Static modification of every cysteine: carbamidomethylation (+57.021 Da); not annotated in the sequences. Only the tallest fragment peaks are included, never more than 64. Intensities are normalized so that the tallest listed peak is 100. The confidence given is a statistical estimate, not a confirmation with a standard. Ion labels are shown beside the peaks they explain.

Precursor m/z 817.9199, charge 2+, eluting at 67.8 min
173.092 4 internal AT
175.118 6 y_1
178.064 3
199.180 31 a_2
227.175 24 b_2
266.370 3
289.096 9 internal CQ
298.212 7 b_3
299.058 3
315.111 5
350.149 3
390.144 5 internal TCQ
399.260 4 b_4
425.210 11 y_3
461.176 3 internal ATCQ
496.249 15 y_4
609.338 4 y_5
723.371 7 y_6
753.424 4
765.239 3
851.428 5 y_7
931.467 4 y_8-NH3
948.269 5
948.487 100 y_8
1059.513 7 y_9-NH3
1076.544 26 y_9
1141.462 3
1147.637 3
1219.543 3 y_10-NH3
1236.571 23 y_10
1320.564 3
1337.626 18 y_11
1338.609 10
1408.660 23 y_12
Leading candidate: IIATCQPQNIASYR (0.99)
PTMs: only the fixed ones | Elemental formula: C70H115N21O22S | Theoretical neutral mass: 1633.8246 Da | Mass error: +0.4 ppm | Matched intensity: 88% | Cleavages seen: 11 of 13 | Source protein: YnaD (BATR1942_01300, A0ABM5LTX4) | Residues: 120-133 | Taxon: Bacillus atrophaeus | Measured neutral mass: 1633.825 Da | Order not fixed by the main ion series: S12-Y13

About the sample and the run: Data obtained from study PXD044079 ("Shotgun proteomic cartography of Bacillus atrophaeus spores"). The sample comes from Bacillus atrophaeus ATCC 9372. Recorded for this sample: strain: ATCC 9372; material: spores; extract: SDS-PAGE single band, trypsin digest. The digesting enzyme was trypsin. Mass spectrometer used: Q Exactive HF.